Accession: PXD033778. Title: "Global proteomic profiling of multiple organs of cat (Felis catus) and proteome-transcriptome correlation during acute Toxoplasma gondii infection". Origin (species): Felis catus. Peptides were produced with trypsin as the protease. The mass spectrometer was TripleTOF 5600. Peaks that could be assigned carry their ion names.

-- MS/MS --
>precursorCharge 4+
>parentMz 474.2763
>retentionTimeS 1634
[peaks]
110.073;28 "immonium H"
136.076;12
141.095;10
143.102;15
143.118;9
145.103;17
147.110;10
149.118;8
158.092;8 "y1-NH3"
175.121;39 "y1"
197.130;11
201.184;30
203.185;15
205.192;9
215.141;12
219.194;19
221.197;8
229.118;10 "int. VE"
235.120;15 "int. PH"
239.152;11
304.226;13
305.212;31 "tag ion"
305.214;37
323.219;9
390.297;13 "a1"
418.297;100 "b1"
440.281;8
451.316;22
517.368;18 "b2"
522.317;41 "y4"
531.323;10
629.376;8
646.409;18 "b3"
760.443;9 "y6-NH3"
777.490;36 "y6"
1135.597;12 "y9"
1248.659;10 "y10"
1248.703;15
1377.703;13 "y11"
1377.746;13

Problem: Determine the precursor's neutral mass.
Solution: With 1.00728 as the proton mass, (m/z − 1.00728) × 4 = 1893.076 Da.

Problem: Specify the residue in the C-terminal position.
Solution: R, that is, arginine.

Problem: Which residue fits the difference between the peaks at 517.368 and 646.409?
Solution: A difference of 129.041 is observed; it matches glutamate (E), residue mass 129.043.

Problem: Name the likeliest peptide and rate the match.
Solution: (itraq8)-LVELNEDVRPHIR
ID confidence: firm

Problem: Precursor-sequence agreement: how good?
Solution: The theoretical m/z is 474.2758, which gives an error of +1.2 ppm.

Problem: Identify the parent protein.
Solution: FCP1 homology domain-containing protein (CTDSPL2, A0ABI8A991), residues 442 to 454.

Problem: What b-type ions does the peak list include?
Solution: b1, b2 and b3.